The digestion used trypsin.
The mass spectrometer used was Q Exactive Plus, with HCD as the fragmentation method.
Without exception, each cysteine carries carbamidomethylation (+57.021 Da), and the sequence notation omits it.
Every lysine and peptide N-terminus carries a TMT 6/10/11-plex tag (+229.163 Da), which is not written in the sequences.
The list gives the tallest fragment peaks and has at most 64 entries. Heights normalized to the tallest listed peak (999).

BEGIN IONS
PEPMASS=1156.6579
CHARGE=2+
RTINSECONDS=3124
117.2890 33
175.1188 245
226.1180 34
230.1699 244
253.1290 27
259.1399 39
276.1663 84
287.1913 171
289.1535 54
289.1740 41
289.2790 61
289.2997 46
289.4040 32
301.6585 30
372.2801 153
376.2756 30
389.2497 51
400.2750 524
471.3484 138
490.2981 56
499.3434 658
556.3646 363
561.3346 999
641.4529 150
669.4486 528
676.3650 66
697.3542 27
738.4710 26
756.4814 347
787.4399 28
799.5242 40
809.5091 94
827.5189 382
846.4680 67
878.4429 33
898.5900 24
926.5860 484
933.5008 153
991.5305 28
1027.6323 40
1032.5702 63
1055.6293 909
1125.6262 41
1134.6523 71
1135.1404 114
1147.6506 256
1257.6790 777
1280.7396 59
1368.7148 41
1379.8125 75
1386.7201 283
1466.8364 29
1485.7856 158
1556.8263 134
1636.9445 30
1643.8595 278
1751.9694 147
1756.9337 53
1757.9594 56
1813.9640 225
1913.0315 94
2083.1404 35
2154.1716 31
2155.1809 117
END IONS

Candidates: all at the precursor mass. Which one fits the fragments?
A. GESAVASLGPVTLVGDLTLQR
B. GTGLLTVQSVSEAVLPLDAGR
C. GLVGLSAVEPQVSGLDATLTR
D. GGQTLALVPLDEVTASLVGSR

GLVGLSAVEPQVSGLDATLTR, listed as C. b and y ions matched to peaks: 2 for A, 2 for B, 31 for C and 2 for D.

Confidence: near certain, 99%
Identified fragments:
175.1188  y1
226.1180  internal PQ
230.1699  cleaved tag
259.1399  y2-17
276.1663  y2
287.1913  b1
372.2801  a2
389.2497  y3
400.2750  b2
471.3484  a3
490.2981  y4
499.3434  b3
556.3646  b4
561.3346  y5
641.4529  a5
669.4486  b5
676.3650  y6
738.4710  b6-18
756.4814  b6
799.5242  a7
809.5091  b7-18
827.5189  b7
846.4680  y8
898.5900  a8
926.5860  b8
933.5008  y9
1027.6323  a9
1032.5702  y10
1055.6293  b9
1147.6506  precursor-18(2+)
1257.6790  y12
1280.7396  b11
1368.7148  y13-18
1379.8125  b12
1386.7201  y13
1466.8364  b13
1485.7856  y14
1556.8263  y15
1636.9445  b15
1643.8595  y16
1751.9694  b16
1756.9337  y17
1813.9640  y18
1913.0315  y19